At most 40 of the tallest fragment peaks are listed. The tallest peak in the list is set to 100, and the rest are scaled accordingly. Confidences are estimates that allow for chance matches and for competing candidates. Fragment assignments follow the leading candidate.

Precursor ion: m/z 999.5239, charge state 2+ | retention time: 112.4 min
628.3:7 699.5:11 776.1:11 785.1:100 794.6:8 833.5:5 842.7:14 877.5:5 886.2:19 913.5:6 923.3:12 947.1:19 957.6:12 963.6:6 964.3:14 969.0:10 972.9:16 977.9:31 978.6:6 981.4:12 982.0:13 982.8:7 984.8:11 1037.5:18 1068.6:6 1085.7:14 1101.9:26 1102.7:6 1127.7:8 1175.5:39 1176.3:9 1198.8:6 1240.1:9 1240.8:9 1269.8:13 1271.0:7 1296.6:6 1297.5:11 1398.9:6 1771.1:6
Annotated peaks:
794.6  y6
957.6  y7 +Y
1085.7  y8 +Q
1198.8  y9 +I
1269.8  y10 +A
1398.9  y11 +E
785.1  y13++ +GL
842.7  y14++ +N[Deamidated]
1771.1  y15 +S
886.2  y15++
913.5  b9
1068.6  y8-NH3
776.1  y13-H2O++
833.5  y14-H2O++
1271.0  y10 13C
Sequence: NISN[Deamidated]GLEAIQYLRNTYK
Reliability: 45%

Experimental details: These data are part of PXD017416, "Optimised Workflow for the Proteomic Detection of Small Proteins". The sample was prepared from Bacillus subtilis subsp. subtilis str. 168. Experimental condition: strain: 168 trp+; material: cells; extract: Lys-C digest; method: LTQ Orbitrap Elite, CID. Fragmentation: CID. MS2 resolution: low (0.5 m/z tolerance).